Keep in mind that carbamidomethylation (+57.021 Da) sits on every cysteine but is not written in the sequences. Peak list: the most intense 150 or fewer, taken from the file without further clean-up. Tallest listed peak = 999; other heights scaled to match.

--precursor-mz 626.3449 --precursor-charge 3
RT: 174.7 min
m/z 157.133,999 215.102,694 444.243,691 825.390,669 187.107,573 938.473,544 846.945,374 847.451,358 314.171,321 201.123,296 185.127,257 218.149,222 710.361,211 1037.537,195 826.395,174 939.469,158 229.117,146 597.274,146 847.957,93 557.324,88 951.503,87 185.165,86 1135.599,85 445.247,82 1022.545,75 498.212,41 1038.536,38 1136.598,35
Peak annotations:
y2 +AK 218.15
y4 +PE 444.24
y5 +L 557.32
y10 1135.60
y16(2+) 846.95
b2 +AL 185.13
y2-17 201.12
a2 157.13
internal EV 229.12
y4 M+1 445.25
y16(2+) M+1 847.45
y16(2+) M+2 847.96
y10 M+1 1136.60
Call: ALGSGEVKFFGQVLPEAK (confidence 90%)
Mods: none
Chemical formula: C87H137N21O25
Calculated monoisotopic mass: 1876.0094 Da
Intensity explained: 48%
Bond coverage: 5 of 17
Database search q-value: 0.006
Protein match: 3-hydroxydecanoyl-[acyl-carrier-protein] dehydratase (fabA, Q88FC4)
Protein positions: 105-122
Measured neutral mass: 1876.013 Da

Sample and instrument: The sample was prepared from Pseudomonas putida KT2440. Sample details: strain: PaW85 (KT2440 isogenic); material: whole cells; genotype: truA deletion; medium: M9 glucose + casamino acids; time: mid-log phase. Proteins were digested with trypsin. The peptides were measured on LTQ Orbitrap XL.